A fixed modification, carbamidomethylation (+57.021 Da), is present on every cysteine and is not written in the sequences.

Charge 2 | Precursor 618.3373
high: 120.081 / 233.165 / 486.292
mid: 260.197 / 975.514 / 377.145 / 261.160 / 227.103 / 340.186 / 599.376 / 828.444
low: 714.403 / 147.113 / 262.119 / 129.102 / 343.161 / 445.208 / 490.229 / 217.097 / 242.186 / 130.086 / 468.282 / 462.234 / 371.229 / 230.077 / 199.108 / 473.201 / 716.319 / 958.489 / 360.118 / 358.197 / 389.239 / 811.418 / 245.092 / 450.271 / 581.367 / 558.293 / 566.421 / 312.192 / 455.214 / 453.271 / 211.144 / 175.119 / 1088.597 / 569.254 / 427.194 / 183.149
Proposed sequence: FIFNDLPELK
Chance of being right: 0.99
PTMs: none
Mass error: +0.2 ppm
Backbone bonds with an ion: 9 of 9
Observed mass: 1234.660 Da
Stretches of unproven order: none
Assignments: 120.081 -> immonium F, 129.102 -> y1-H2O, 130.086 -> y1-NH3, 147.113 -> y1, 183.149 -> int LP-CO, 199.108 -> int PE-CO, 211.144 -> int LP, 227.103 -> int PE, 230.077 -> int ND, 233.165 -> a2, 242.186 -> y2-H2O, 260.197 -> y2, 261.160 -> b2, 262.119 -> int FN, 340.186 -> int LPE, 343.161 -> int NDL, 371.229 -> y3-H2O, 377.145 -> int FND, 389.239 -> y3, 453.271 -> int LPEL, 455.214 -> int DLPE, 468.282 -> y4-H2O, 486.292 -> y4, 490.229 -> int IFND, 581.367 -> y5-H2O, 599.376 -> y5, 714.403 -> y6, 811.418 -> y7-NH3, 828.444 -> y7, 958.489 -> y8-NH3, 975.514 -> y8, 1088.597 -> y9

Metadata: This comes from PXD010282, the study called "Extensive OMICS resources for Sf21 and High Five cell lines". Organisms in this study: Spodoptera frugiperda and Trichoplusia ni. The protease used was trypsin. Charge deconvolution was applied to those fragments whose charge was readable.